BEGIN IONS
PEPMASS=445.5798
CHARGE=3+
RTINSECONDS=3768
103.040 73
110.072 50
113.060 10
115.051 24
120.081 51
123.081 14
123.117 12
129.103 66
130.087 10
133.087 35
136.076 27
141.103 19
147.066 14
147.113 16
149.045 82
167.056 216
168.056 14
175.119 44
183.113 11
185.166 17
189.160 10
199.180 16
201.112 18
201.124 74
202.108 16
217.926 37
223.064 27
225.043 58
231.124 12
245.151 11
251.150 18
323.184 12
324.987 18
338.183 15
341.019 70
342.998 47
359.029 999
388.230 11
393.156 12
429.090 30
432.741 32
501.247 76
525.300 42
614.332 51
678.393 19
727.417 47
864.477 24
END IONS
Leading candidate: DLK(gg)HLIYYR
How sure: secure
Calculated mass: 1333.7143 Da | Intensity explained: 17% | Backbone bonds with an ion: 6 of 8 | Protein's organism: Homo sapiens | Stretches of unproven order: D1-K3
Labelled peaks: 175.12: y1+, 338.18: y2+, 501.25: y3+, 614.33: y4+, 727.42: y5+, 864.48: y6+, 432.74: y6++, 201.12: a2+, 110.07: imm H, 136.08: imm Y

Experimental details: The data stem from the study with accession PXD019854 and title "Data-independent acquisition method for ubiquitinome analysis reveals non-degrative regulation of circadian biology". Sampled organism(s): Homo sapiens. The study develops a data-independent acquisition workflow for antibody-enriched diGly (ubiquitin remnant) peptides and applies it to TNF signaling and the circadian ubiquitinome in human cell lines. Sample conditions: strain: U2OS; material: cells; treatment: MG132 (proteasome inhibitor); dose: 10 µM; time: 4 h; medium: DMEM with 10% fetal bovine serum; extract: diGly (K-ε-GG) antibody enrichment; fraction: pool P1. Digested with trypsin. The measurements used Q Exactive as the mass spectrometer and HCD for fragmentation.